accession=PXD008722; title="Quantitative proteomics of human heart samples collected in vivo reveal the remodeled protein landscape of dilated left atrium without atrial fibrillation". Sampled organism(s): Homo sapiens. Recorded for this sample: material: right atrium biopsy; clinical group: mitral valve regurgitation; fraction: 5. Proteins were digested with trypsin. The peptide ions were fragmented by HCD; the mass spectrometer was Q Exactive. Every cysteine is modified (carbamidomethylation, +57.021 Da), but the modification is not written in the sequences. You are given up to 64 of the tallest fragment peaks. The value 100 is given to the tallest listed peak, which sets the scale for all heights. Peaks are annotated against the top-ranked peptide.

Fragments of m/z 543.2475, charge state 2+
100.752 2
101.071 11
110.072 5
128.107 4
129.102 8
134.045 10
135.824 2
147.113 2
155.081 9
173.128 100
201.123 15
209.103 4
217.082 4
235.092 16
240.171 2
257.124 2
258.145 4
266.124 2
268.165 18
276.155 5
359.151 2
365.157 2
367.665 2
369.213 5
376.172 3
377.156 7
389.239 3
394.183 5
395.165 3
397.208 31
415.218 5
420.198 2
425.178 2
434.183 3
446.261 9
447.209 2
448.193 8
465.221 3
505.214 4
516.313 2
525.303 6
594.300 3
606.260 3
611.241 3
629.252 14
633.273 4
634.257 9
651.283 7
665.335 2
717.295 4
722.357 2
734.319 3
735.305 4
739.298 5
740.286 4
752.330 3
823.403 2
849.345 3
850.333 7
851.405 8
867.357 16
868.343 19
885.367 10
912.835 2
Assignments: immonium Q (101.07), immonium H (110.07), y1 (134.05), a2 (173.13), b2 (201.12), internal-HA (209.10), y2-H2O (217.08), y2 (235.09), internal-QQ (257.12), internal-QH (266.12), internal-QQH (394.18), internal-HAGE (395.17), y8-H2O 2+ (434.18), internal-QQHA (465.22), b5 (594.30), y6-H2O (611.24), y6 (629.25), b6 (665.34), b7 (722.36), y7-H2O (739.30), y7-NH3 (740.29), a8 (823.40), b8 (851.41), y8-H2O (867.36), y8-NH3 (868.34), y8 (885.37)
What it could be: {"TVQQHAGETD": 0.99}
Modifications: none
Explained intensity: 57%
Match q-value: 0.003
Source protein: Hydroxyacylglutathione hydrolase, mitochondrial (HAGH, Q16775)
Species: Homo sapiens
Specificity: one end was not made by the enzyme